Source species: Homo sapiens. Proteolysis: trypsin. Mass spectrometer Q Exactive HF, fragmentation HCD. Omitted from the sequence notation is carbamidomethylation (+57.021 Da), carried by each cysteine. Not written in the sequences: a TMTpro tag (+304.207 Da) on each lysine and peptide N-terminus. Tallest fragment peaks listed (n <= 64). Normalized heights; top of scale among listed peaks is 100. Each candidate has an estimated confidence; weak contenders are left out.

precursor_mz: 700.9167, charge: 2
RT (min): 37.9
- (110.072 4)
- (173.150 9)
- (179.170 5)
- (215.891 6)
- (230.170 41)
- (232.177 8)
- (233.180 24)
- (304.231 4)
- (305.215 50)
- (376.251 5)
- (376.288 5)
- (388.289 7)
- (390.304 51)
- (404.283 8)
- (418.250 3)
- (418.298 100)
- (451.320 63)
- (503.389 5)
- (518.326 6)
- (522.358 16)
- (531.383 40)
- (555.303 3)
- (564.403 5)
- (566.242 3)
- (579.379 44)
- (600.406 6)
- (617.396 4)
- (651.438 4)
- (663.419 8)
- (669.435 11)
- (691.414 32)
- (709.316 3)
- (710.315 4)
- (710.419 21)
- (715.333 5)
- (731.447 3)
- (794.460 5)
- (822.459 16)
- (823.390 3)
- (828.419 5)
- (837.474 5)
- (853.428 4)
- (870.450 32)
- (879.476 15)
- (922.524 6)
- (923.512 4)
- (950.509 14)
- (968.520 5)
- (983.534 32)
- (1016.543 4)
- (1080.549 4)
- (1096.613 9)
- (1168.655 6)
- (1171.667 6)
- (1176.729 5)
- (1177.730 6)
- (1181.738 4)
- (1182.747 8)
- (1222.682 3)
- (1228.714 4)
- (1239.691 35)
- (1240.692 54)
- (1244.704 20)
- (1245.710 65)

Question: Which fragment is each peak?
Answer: y1 +K = 451.320; y2 +A = 522.358; y3 +G = 579.379; y4 +M = 710.419; y5 +C = 870.450; y6 +I = 983.534; b1 +I = 418.298; b2 +I = 531.383; b3 +C = 691.414; b4 +M = 822.459; b5 +G = 879.476; b6 +A = 950.509; y5-NH3 = 853.428; a1 = 390.304; a2 = 503.389; a3 = 663.419; a4 = 794.460; a6 = 922.524; cleaved tag = 305.215

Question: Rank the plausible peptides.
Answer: IICMGAK
Est. probability: 0.99
Not ruled out: none

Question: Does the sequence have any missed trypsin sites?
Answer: The peptide contains none.

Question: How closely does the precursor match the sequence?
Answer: The calculated m/z equals 700.9161; accordingly, the error equals +0.8 ppm.